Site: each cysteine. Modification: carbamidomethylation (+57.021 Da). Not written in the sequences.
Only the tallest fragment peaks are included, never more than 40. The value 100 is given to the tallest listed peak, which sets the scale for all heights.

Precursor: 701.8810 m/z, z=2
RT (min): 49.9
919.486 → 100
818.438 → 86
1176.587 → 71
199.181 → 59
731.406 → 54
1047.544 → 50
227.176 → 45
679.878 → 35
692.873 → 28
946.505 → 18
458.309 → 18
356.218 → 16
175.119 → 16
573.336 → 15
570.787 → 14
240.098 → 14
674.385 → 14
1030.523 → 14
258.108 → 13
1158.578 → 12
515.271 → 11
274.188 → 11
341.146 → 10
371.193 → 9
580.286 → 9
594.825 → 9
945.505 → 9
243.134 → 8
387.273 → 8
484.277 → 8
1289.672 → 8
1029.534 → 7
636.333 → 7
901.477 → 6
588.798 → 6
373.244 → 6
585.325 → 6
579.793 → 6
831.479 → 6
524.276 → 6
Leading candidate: ILEQTSGTDALVR (0.99)
Formula: C59H103N17O22; Explained intensity: 87%; Bonds covered: 12 of 12; Measured neutral mass: 1401.747 Da
Peak identities:
175.119	y1
199.181	a2
227.176	b2
240.098	internal EQ-H2O
243.134	internal LE
258.108	internal EQ
274.188	y2
356.218	b3
371.193	internal LEQ
387.273	y3
458.309	y4
484.277	b4
515.271	y10-H2O^2+
524.276	y10^2+
573.336	y5
579.793	y11-H2O^2+
580.286	y11-NH3^2+
585.325	b5
588.798	y11^2+
636.333	y12-H2O^2+
674.385	y6
692.873	precursor-H2O^2+
731.406	y7
818.438	y8
901.477	y9-H2O
919.486	y9
1029.534	y10-H2O
1030.523	y10-NH3
1047.544	y10
1158.578	y11-H2O
1176.587	y11
1289.672	y12

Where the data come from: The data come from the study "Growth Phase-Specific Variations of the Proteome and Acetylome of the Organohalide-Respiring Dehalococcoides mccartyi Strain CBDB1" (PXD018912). Species of origin: Dehalococcoides mccartyi CBDB1. The study examines how the proteome and the lysine acetylome of the organohalide-respiring bacterium Dehalococcoides mccartyi strain CBDB1 change across growth phases when it grows on 1,2,3-trichlorobenzene. Triplicate cultures were harvested in exponential and stationary phase. A second experiment also covered the inoculum and a control culture without electron acceptor, alongside transcript quantification of reductive dehalogenase genes. Conditions of this sample: strain: CBDB1; material: cells; medium: carbonate-buffered synthetic medium with acetate, hydrogen and 1,2,3-trichlorobenzene. Peptides were produced with trypsin as the protease.